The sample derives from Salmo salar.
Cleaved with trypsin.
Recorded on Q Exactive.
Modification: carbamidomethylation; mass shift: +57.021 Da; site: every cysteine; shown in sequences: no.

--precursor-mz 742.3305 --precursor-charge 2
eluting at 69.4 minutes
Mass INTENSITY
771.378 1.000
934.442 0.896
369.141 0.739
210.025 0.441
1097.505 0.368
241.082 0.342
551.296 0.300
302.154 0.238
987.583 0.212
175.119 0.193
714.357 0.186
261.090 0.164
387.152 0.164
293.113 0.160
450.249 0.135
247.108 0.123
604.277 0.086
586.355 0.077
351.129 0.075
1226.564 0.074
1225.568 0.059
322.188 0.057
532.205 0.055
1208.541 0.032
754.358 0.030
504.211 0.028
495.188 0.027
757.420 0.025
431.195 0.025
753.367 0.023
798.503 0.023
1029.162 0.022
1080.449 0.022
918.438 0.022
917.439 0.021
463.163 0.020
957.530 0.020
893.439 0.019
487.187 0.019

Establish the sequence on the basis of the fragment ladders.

The precursor at m/z 742.3305, charge 2+, has a neutral mass of 1482.646 Da.

y series from the C-terminal end, starting value H2O + H+ (19.018):
y1 175.119: +156.101 = R
y2 322.188: +147.069 = F
y(n) 450.249: +128.061 = possibly Q, or A + G (order not shown)
y(n) 551.296: +101.047 = T
y(n) 714.357: +163.061 = Y
y(n) 771.378: +57.021 = G
y(n) 934.442: +163.064 = Y
y(n) 1097.505: +163.063 = Y
y(n) 1225.568: +128.063 = Q
What remains between the final y ion and the whole peptide (MH+)? 258.09 = tentatively E + E

The steps fix (258.09 Da)QYYGYT(128.061 Da)FR, where a mass stands for residues that they leave open.

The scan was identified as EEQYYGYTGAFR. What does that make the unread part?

- EE: calculated 258.085, observed 258.09
- GA: calculated 128.059, observed 128.061
Calculated mass 1482.642 Da; observed 1482.646 Da.

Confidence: high, 99%
Annotated peaks: y1 (175.119) | b2-H2O (241.082) | y2 (322.188) | b3-H2O (369.141) | b3 (387.152) | y4 (450.249) | b4-H2O (532.205) | y5 (551.296) | y10-H2O^2 (604.277) | y6 (714.357) | y7-H2O (753.367) | y7-NH3 (754.358) | y7 (771.378) | y8 (934.442) | y9 (1097.505) | y10-NH3 (1208.541) | y10 (1225.568) | y10+i (1226.564)